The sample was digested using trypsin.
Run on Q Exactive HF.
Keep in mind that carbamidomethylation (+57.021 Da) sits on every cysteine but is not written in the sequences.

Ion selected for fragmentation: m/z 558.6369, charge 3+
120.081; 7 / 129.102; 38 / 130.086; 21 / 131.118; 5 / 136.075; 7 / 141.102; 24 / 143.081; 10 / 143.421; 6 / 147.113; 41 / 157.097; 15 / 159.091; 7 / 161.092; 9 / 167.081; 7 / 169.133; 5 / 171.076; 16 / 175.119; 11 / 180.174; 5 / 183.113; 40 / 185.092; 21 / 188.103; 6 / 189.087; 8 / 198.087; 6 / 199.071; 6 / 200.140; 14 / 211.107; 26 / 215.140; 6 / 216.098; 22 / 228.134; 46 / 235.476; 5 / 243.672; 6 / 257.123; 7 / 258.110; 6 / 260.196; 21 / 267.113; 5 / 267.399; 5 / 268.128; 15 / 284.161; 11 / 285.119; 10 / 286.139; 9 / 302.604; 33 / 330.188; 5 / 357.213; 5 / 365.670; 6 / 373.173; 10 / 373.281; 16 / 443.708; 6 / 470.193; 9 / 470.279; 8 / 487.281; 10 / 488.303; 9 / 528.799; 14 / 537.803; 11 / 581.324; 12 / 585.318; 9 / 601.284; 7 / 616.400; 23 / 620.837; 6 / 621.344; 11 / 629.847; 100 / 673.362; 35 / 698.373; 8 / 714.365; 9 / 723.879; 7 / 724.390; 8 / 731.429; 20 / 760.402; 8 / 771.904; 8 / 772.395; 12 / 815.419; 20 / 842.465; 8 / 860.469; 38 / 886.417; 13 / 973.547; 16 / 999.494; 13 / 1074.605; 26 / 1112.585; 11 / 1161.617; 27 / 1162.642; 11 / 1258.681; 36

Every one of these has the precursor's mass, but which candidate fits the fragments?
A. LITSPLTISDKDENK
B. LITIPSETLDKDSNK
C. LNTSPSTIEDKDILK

C
The b and y ions that match come to 1 for A, 1 for B and 17 for C.

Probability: 99%
Fragment assignments: 129.102 [y1-18], 130.086 [y1-17], 147.113 [y1], 157.097 [internal SP-28], 161.092 [internal TS-28], 167.081 [internal SP-18], 171.076 [internal TS-18], 185.092 [internal SP], 188.103 [internal NT-28], 189.087 [internal TS], 198.087 [internal NT-18], 200.140 [a2], 211.107 [b2-17], 215.140 [internal TI], 216.098 [internal NT], 228.134 [b2], 260.196 [y2], 268.128 [internal TSP-18], 286.139 [internal TSP], 357.213 [y6-18^2+], 373.173 [internal EDK], 373.281 [y3], 487.281 [y8^2+], 488.303 [y4], 528.799 [y9-18^2+], 537.803 [y9^2+], 581.324 [y10^2+], 616.400 [y5], 620.837 [y11-18^2+], 629.847 [y11^2+], 673.362 [y12^2+], 723.879 [y13^2+], 731.429 [y6], 771.904 [y14-18^2+], 772.395 [y14-17^2+], 842.465 [y7-18], 860.469 [y7], 973.547 [y8], 1074.605 [y9], 1258.681 [y11]